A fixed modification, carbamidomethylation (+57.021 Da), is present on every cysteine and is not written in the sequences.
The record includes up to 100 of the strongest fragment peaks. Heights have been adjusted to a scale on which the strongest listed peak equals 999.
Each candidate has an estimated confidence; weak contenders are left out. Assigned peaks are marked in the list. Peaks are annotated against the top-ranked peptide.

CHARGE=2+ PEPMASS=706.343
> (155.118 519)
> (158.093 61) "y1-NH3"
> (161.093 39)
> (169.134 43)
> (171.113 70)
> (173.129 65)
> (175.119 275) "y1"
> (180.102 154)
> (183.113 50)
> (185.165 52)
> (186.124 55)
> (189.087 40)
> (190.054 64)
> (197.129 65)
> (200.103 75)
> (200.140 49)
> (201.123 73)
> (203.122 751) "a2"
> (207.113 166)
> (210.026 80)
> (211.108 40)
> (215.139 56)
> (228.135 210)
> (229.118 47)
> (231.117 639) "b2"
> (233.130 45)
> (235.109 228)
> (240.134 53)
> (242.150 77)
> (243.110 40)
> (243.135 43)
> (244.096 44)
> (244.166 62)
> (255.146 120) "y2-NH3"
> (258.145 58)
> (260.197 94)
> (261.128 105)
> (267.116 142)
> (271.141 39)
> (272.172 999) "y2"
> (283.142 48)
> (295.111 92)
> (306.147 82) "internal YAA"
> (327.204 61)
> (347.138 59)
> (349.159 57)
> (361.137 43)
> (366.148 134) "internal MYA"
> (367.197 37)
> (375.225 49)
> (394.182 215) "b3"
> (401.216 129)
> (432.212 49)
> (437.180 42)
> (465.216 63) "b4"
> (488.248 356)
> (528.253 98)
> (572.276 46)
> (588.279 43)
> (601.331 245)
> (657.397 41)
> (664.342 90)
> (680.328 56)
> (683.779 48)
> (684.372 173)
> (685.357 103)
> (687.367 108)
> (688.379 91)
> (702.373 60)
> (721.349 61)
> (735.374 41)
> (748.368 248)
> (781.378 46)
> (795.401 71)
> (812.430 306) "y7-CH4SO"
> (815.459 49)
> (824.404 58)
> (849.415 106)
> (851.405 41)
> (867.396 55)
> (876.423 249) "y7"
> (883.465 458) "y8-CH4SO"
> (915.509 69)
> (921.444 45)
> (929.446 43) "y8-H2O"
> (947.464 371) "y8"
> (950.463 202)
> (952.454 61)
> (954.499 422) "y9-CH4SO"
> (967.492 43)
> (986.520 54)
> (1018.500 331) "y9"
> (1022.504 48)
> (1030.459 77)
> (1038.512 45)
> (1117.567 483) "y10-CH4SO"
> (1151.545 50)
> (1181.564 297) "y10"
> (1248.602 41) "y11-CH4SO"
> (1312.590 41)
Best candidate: VMYAAEM[+15.9949]LSQPR
Estimated probability: 99%
Modifications: oxidation on M7; Elemental formula: C60H98N16O19S2; Share of listed intensity explained: 48%; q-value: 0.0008

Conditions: Enzymatic digestion was performed using trypsin. Tandem mass spectra were obtained on Q Exactive.